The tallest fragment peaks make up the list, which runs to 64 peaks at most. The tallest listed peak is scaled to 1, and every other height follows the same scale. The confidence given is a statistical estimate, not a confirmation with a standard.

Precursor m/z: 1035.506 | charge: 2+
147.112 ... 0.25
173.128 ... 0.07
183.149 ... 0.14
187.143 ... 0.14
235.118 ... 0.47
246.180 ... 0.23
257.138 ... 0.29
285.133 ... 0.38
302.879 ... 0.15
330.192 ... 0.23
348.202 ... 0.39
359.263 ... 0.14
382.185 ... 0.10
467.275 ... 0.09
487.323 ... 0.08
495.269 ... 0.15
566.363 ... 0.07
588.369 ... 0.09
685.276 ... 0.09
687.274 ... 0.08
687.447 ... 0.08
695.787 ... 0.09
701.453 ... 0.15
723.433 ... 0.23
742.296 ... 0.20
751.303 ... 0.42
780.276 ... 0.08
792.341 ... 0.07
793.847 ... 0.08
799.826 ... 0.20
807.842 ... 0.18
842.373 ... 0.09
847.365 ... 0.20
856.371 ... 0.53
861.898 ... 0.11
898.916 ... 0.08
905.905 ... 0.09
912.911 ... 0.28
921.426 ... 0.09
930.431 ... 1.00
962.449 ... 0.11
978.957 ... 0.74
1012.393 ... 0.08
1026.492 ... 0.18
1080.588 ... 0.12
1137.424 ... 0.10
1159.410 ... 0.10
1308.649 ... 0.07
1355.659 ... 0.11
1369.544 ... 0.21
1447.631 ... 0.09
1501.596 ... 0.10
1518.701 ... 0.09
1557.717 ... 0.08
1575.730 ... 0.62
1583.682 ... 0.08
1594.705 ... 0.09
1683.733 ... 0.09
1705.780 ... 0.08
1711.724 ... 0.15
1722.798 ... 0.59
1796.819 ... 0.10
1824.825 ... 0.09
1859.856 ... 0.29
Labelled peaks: y15++ at 930.43, y16++ at 978.96, y13 at 1575.73, y14 at 1722.80, b14++ at 856.37, int. PH at 235.12, b3 at 348.20, int. HF at 285.13, y15 at 1859.86, int. HF-CO at 257.14, b15++ at 912.91, y1 at 147.11, y2 at 246.18, b3-H2O at 330.19, b11 at 1369.54, b14-H2O++ at 847.37, precursor-H2O++ at 1026.49, y6 at 701.45, b14 at 1711.72, b4 at 495.27, y3 at 359.26, a2 at 183.15, y9 at 1080.59, y14++ at 861.90, b16++ at 962.45, a15 at 1796.82, int. PHF at 382.19, y8-H2O++ at 467.28, y5 at 588.37, y15-H2O++ at 921.43, b15 at 1824.83, b11++ at 685.28, a14 at 1683.73, y12 at 1518.70, b13 at 1583.68, y13-H2O at 1557.72, y4 at 487.32, y14-NH3 at 1705.78, b13++ at 792.34
Top hit: IPHFGYC(cam)DEIDLTQLVK with a sodium ion in place of a proton (+21.982 Da) (unlocalised)
Estimated confidence: 0.90
Alternatives: nothing close
Protein: Lipoamide acyltransferase component of branched-chain alpha-keto acid dehydrogenase complex, mitochondrial (Dbt, P53395)
Position in protein: 273-289

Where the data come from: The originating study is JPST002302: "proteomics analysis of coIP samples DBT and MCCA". Taxonomy: Mus musculus. The sample: treatment: anti-DBT antibody pull-down. Proteins were digested with trypsin. MS instrument: Q Exactive | fragmentation: HCD.